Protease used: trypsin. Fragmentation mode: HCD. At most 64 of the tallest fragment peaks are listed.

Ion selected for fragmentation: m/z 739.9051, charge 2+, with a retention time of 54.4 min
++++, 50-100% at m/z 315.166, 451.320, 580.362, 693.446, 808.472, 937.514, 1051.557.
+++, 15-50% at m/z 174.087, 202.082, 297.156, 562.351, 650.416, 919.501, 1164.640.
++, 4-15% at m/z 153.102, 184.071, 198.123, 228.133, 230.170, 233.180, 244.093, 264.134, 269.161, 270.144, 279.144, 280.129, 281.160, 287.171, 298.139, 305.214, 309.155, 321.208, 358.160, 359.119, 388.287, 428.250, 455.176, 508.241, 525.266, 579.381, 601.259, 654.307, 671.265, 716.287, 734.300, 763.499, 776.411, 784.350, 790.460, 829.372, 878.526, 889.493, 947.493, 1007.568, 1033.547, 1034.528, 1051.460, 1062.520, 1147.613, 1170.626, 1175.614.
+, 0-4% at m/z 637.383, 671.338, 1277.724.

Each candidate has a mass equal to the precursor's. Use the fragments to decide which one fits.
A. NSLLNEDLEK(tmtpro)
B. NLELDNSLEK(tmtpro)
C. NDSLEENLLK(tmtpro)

Pick A, NSLLNEDLEK(tmtpro). Matched b and y ions: 12 for A, 4 for B and 1 for C.

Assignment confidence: 0.99
Peak identities:
- 174.087: a2
- 184.071: b2-H2O
- 202.082: b2
- 228.133: internal LN
- 244.093: internal NE
- 287.171: a3
- 297.156: b3-H2O
- 298.139: b3-NH3
- 305.214: whole tag
- 315.166: b3
- 358.160: internal EDL
- 359.119: internal NED
- 428.250: b4
- 451.320: y1
- 525.266: b5-NH3
- 562.351: y2-H2O
- 580.362: y2
- 654.307: b6-NH3
- 671.338: b6
- 693.446: y3
- 790.460: y4-H2O
- 808.472: y4
- 919.501: y5-H2O
- 937.514: y5
- 1033.547: y6-H2O
- 1034.528: y6-NH3
- 1051.557: y6
- 1147.613: y7-NH3
- 1164.640: y7
- 1277.724: y8